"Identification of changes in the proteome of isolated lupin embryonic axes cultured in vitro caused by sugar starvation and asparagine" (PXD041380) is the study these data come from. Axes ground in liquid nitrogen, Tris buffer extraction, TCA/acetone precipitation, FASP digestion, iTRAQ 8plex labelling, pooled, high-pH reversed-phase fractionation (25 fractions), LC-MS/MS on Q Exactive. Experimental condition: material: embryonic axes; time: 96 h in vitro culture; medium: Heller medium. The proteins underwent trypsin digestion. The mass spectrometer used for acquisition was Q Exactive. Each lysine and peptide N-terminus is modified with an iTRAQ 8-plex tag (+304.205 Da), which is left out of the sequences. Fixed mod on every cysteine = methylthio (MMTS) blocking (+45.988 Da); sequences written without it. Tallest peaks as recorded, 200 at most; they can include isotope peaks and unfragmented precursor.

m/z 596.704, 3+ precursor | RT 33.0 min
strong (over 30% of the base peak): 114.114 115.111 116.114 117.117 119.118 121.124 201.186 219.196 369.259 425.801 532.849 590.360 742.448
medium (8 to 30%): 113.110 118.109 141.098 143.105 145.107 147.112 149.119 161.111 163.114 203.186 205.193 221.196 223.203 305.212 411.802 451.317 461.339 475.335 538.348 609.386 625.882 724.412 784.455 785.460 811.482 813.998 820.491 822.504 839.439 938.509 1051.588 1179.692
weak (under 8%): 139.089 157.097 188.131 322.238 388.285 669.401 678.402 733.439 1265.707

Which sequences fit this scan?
{"KLVDDASK": 0.99}

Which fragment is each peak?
[(114.114, "tag reporter"), (117.117, "tag reporter"), (116.114, "tag reporter"), (590.360, "b5++"), (369.259, "b1++"), (119.118, "tag reporter"), (115.111, "tag reporter"), (425.801, "b2++"), (532.849, "b4++"), (475.335, "b3++"), (113.110, "tag reporter"), (609.386, "y3"), (839.439, "y5"), (724.412, "y4"), (451.317, "y1"), (1051.588, "y7"), (538.348, "y2"), (305.212, "whole tag"), (118.109, "tag reporter"), (625.882, "b6++"), (938.509, "y6"), (669.401, "b7++")]

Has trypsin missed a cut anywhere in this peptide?
1, namely after K1.

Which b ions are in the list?
b1, b2, b3, b4, b5, b6 and b7.

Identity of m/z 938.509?
m/z 938.509 is due to y6, that is, the last 6 residues (VDDASK), charge 1+.